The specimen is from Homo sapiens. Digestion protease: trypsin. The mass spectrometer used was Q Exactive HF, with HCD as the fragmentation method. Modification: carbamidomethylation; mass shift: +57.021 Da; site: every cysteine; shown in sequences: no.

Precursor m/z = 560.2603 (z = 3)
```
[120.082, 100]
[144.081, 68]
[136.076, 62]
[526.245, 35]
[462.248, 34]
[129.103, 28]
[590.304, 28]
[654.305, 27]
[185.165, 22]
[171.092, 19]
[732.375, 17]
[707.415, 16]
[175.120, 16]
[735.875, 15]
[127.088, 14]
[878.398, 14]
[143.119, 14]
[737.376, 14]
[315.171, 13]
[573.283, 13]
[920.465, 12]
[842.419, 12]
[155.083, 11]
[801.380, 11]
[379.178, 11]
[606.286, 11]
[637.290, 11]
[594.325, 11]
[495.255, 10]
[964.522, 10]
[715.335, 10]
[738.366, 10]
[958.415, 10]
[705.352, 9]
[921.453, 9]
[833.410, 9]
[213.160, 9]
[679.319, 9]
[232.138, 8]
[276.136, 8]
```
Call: GIKDEDGYFQFM(+15.99)GR
P(correct): 99%
Modified residues: oxidation on M12; Monoisotopic mass: 1677.7457 Da; Mass error: +8.0 ppm; Explained intensity: 49%; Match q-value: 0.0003; Order not fixed by the main ion series: G1-G7
Fragment matches: 120.082 imm(F); 136.076 imm(Y); 143.119 a2; 175.120 y1; 232.138 y2; 276.136 int. FQ; 379.178 y3; 462.248 y4-CH4SO; 526.245 y4; 637.290 y5-NH3; 654.305 y5; 715.335 b7; 737.376 y6-CH4SO; 801.380 y6; 878.398 b8